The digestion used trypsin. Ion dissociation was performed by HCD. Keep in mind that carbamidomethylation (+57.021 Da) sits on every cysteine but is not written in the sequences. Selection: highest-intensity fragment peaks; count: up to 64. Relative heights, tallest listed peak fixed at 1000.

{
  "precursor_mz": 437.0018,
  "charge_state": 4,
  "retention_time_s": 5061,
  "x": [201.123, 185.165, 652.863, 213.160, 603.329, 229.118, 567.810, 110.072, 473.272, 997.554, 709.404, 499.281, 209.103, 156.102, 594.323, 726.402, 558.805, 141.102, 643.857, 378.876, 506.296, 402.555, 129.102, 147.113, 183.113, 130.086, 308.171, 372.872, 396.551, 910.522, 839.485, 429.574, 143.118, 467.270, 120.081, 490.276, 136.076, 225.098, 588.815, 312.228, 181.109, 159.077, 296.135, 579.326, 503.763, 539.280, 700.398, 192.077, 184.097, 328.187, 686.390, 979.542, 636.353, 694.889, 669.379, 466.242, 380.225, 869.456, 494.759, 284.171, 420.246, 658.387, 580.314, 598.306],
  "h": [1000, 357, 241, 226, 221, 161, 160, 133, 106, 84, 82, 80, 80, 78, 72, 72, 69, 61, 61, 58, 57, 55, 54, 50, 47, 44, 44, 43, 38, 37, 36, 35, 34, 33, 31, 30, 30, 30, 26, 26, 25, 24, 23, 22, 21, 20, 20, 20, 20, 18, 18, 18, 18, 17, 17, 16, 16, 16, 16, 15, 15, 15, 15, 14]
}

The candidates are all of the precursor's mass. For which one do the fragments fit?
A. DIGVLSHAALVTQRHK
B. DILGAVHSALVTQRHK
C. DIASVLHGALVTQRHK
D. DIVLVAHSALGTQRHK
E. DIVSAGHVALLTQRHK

DIVLVAHSALGTQRHK, option D.

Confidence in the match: secure, 99%
Fragment ions:
- 110.072: immonium H
- 129.102: y1-H2O
- 130.086: y1-NH3
- 147.113: y1
- 159.077: SA internal
- 181.109: AH-CO internal
- 185.165: IV-CO internal
- 201.123: a2
- 209.103: AH internal
- 213.160: IV internal
- 225.098: HS internal
- 229.118: b2
- 284.171: y2
- 296.135: AHS internal
- 308.171: VAH internal
- 312.228: VLV internal
- 328.187: b3
- 378.876: y10+++
- 402.555: y11+++
- 420.246: y7++
- 473.272: y13+++
- 490.276: y9-H2O++
- 499.281: y9++
- 506.296: y14+++
- 558.805: y10-H2O++
- 567.810: y10++
- 594.323: y11-H2O++
- 603.329: y11++
- 643.857: y12-H2O++
- 652.863: y12++
- 669.379: y5
- 700.398: y13-H2O++
- 709.404: y13++
- 726.402: y6
- 839.485: y7
- 910.522: y8
- 979.542: y9-H2O
- 997.554: y9